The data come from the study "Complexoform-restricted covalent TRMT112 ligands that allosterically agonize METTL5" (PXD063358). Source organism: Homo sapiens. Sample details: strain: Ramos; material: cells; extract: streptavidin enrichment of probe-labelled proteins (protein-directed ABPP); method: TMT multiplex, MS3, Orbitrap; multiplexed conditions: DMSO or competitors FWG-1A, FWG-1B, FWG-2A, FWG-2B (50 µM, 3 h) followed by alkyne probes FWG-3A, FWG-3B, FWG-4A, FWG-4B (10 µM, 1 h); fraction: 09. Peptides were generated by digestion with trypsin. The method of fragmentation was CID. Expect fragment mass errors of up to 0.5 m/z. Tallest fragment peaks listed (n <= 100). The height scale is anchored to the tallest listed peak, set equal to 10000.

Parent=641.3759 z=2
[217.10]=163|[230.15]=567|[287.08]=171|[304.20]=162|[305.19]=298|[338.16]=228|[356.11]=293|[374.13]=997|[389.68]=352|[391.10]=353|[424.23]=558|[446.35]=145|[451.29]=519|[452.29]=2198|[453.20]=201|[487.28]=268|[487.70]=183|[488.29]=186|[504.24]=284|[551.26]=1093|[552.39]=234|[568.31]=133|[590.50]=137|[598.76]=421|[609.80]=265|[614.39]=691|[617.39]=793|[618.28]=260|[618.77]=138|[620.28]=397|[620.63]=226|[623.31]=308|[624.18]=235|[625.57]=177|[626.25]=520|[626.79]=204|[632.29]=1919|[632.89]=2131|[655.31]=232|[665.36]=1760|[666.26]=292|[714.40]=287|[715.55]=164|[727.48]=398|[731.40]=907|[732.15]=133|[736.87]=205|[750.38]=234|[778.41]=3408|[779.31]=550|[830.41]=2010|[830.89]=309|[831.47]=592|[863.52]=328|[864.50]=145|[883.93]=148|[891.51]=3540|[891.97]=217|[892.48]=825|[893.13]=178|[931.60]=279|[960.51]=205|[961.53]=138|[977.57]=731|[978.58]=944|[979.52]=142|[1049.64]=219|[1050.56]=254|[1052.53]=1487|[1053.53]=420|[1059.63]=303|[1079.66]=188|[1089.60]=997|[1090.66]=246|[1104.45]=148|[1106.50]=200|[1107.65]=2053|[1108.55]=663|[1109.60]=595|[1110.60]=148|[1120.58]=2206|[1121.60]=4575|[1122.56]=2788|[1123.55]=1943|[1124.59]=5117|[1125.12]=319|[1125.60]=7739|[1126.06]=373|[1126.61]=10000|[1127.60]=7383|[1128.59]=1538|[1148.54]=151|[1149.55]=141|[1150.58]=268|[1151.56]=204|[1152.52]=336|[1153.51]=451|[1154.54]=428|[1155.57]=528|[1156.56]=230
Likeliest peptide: [+304.2071]-FVNLISER
Assignment confidence: confident, 99%
PTMs: a TMTpro tag on the N-terminus; Share of listed intensity explained: 30%; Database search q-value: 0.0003; Organism: Homo sapiens
Peak identities: 891.51 [b5] | 778.41 [b4] | 452.29 [b1] | 1107.65 [b7] | 830.41 [y7] | 632.29 [precursor-H2O++] | 665.36 [b3] | 551.26 [b2] | 374.13 [y3-NH3] | 1089.60 [b7-H2O] | 978.58 [b6] | 731.40 [y6] | 617.39 [y5] | 1108.55 [b7 13C] | 424.23 [a1] | 779.31 [b4 13C] | 391.10 [y3] | 863.52 [a5] | 666.26 [b3 13C] | 714.40 [y6-NH3] | 504.24 [y4] | 487.28 [y4-NH3] | 618.28 [y5 13C] | 552.39 [b2 13C] | 960.51 [b6-H2O] | 453.20 [b1 13C] | 715.55 [y6-NH3 13C] | 979.52 [b6 13C]